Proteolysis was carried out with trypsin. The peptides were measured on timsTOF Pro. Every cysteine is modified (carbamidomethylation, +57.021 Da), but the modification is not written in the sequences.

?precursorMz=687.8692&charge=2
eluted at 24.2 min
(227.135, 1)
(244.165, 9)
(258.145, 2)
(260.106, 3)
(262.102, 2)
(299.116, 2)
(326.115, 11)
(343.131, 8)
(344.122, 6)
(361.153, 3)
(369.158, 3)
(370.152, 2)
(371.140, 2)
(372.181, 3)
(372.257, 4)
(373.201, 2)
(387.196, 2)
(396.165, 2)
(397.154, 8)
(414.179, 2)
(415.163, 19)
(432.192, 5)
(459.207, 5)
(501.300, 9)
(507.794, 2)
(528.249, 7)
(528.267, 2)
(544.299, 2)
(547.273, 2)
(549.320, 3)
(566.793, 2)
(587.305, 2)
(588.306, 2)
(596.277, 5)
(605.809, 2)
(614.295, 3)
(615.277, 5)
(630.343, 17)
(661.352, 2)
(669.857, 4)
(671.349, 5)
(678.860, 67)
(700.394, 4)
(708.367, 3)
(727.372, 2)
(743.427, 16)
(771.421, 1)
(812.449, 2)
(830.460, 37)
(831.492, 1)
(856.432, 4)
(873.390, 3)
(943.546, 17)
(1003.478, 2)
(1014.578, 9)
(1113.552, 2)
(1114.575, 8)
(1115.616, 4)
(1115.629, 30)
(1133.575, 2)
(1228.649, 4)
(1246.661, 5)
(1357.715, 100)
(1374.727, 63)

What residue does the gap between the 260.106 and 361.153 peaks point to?
The gap comes to 101.047. The residue that fits is threonine (T), residue mass 101.048.

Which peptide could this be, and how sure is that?
QMTALSIEEKPK, near certain, 99%

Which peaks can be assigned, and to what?
244.165 [y2], 372.257 [y3], 501.300 [y4], 630.343 [y5], 743.427 [y6], 830.460 [y7], 943.546 [y8], 1014.578 [y9], 507.794 [y9(2+)], 1115.629 [y10], 1246.661 [y11], 260.106 [b2], 361.153 [b3], 432.192 [b4], 1003.478 [b9], 227.135 [y2-NH3], 812.449 [y7-H2O], 549.320 [y10-H2O(2+)], 344.122 [b3-NH3], 414.179 [b4-H2O], 415.163 [b4-NH3], 528.249 [b5-NH3], 614.295 [b6-H2O], 615.277 [b6-NH3], 727.372 [b7-H2O], 856.432 [b8-H2O], 1113.552 [b10-H2O], 605.809 [b11-H2O(2+)], 678.860 [parent-H2O(2+)], 1374.727 [parent], 258.145 [internal-EK], 459.207 [internal-SIEE]

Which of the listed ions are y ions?
y2, y3, y4, y5, y6, y7, y8, y9, y10 and y11.

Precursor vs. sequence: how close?
The expected m/z is 687.8685, making the error +1.0 ppm.

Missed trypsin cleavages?
It has none.